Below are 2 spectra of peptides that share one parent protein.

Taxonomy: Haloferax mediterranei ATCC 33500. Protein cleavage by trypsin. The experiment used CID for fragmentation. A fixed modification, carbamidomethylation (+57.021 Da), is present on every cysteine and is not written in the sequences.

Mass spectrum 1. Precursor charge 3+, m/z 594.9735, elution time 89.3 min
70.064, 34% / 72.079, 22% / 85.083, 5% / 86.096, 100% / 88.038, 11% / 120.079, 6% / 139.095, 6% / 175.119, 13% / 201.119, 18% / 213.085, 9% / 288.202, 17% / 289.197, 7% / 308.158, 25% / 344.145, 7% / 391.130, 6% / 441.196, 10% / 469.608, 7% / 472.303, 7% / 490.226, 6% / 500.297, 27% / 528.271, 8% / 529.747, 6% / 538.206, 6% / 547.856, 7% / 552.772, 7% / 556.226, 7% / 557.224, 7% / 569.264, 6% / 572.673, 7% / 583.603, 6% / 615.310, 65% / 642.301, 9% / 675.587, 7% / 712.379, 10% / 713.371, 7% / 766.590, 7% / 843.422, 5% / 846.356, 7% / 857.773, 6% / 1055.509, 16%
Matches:
* RFPVPDLDDLPDDLR (prob. 0.99)
Interpreted peaks:
175.119,y1
288.202,y2
615.310,y5
308.158,y5²⁺
843.422,y7
642.301,y11²⁺
201.119,b3²⁺
500.297,b4
712.379,b6
1055.509,b9
528.271,b9²⁺
472.303,a4
213.085,internal PD
344.145,internal DLD
441.196,internal PDLD
556.226,internal PDLDD
70.064,Imm-P
72.079,Imm-V
86.096,Imm-L/I
120.079,Imm-F

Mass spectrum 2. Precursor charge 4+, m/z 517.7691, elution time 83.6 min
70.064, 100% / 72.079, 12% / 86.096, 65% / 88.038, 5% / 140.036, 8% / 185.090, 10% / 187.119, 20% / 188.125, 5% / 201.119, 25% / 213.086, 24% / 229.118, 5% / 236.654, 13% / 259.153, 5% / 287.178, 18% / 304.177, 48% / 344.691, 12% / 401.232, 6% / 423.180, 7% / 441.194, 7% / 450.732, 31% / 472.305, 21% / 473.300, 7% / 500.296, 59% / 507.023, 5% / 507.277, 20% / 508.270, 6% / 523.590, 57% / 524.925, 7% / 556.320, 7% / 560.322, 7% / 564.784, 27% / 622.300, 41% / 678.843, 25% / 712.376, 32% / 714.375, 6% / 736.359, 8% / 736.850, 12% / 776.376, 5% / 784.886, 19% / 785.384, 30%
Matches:
* RFPVPDLDDLPDDLRER (prob. 0.99)
Interpreted peaks:
287.178,y4²⁺
344.691,y5²⁺
450.732,y7²⁺
507.277,y8²⁺
564.784,y9²⁺
622.300,y10²⁺
678.843,y11²⁺
736.359,y12²⁺
784.886,y13²⁺
523.590,y13³⁺
304.177,b2
401.232,b3
201.119,b3²⁺
500.296,b4
712.376,b6
556.320,y4-NH3
785.384,y6-H2O
776.376,y13-NH3²⁺
472.305,a4
213.086,internal PD
229.118,internal DL
70.064,Imm-P
72.079,Imm-V
86.096,Imm-L/I

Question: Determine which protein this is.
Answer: Alkylhydroperoxidase (HFX_1239, I3R3Z2).

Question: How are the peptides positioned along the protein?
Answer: RFPVPDLDDLPDDLR (8-22), RFPVPDLDDLPDDLRER (8-24).

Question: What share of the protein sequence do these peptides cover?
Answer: In residues: 17 of 193, or 9%.